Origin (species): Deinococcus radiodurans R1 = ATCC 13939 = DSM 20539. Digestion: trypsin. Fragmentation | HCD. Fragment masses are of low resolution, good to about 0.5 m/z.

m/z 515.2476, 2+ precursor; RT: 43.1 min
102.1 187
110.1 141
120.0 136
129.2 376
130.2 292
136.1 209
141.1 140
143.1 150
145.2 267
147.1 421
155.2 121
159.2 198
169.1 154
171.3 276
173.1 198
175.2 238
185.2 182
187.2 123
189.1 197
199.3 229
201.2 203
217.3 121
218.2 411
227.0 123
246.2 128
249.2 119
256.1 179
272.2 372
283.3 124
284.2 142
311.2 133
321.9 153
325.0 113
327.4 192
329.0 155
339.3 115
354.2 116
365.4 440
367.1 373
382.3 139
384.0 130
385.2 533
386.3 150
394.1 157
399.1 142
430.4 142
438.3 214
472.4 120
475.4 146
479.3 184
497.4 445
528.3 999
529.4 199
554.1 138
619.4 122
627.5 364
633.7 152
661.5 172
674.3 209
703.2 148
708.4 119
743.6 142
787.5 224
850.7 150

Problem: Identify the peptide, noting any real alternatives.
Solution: EGDTVYFAK
Match confidence: 0.99

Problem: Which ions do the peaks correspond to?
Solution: 102.1 = a1; 120.0 = imm(F); 129.2 = y1-H2O; 136.1 = imm(Y); 147.1 = y1; 159.2 = a2; 169.1 = b2-H2O; 187.2 = b2; 201.2 = y2-NH3; 218.2 = y2; 284.2 = b3-H2O; 365.4 = y3; 385.2 = b4-H2O; 386.3 = b4-H2O isotope; 528.3 = y4; 529.4 = y4 isotope; 627.5 = y5